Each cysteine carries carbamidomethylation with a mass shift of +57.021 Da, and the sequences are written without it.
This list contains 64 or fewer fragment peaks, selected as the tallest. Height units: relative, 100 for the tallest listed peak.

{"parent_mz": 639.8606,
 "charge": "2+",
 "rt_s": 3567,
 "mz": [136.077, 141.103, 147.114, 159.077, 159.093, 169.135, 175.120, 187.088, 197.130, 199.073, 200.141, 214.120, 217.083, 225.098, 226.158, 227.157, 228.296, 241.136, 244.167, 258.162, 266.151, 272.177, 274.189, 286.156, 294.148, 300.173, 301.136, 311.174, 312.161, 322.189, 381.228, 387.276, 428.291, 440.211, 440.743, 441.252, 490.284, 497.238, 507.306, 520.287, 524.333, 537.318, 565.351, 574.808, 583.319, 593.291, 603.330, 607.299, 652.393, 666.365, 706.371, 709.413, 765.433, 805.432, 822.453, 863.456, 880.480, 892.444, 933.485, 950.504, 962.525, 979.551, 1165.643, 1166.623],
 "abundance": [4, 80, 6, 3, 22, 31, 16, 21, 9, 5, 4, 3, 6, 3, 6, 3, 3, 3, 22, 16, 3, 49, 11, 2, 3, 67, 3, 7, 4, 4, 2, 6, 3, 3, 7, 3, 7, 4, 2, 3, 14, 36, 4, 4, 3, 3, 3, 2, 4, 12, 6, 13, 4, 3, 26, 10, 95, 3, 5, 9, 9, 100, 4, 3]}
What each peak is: [(159.093, "immonium W"), (175.120, "y1"), (258.162, "internal-WV-CO"), (272.177, "a2"), (274.189, "y2"), (286.156, "internal-WV"), (300.173, "b2"), (381.228, "b3-H2O"), (387.276, "y3"), (440.743, "y8 2+"), (490.284, "y9 2+"), (507.306, "y4-NH3"), (524.333, "y4"), (574.808, "y10-NH3 2+"), (583.319, "y10 2+"), (652.393, "y5"), (709.413, "y6"), (863.456, "y8-NH3"), (880.480, "y8"), (892.444, "b8"), (962.525, "y9-NH3"), (979.551, "y9")]
Peptide matches:
  LWVGNGQHIVR, 0.99
Modifications: none
Elemental formula: C58H91N19O14
Monoisotopic mass: 1277.6993 Da
Order taken from the database: G4-N5

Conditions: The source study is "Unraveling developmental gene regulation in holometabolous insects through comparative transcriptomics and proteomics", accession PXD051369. The sample was sourced from Bombyx mori. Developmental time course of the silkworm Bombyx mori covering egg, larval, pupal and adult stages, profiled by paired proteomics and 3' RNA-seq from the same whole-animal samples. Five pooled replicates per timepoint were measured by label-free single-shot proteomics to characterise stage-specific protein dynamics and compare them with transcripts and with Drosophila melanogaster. Recorded for this sample: material: whole animal; time: egg, freshly laid (white); stage: egg. The proteins had been digested by trypsin. Peptides were fragmented with HCD and the spectra were recorded on Orbitrap Exploris 480.